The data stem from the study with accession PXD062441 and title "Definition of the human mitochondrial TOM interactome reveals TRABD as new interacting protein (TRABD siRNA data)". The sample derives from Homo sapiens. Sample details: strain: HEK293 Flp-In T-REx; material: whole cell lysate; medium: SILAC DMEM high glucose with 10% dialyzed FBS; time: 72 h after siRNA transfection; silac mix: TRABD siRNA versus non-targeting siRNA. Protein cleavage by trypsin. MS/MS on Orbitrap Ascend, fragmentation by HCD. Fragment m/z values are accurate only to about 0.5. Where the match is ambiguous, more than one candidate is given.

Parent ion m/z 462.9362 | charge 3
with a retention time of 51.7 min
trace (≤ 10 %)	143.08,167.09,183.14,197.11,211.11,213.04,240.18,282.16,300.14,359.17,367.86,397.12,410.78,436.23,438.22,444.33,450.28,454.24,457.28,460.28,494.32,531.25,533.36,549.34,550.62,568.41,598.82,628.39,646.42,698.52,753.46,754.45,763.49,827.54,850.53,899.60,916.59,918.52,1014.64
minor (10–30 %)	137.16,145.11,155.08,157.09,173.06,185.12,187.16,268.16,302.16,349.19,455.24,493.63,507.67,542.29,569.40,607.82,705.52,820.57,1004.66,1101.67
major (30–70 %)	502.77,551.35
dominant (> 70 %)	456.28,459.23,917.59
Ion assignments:
  646.42 y5
  444.33 y7(2+)
  551.35 y9(2+)
  143.08 b3(2+)
  628.39 b6
  1014.64 b9
  507.67 b9(2+)
  157.09 y1-H2O
  211.11 b2-NH3
  268.16 b3-NH3
  455.24 b8-H2O(2+)
Rank 1: RAGSQKLWSVVR
Estimated probability: 0.75
Not ruled out: other (0.25)
Precursor neutral mass: 1385.787 Da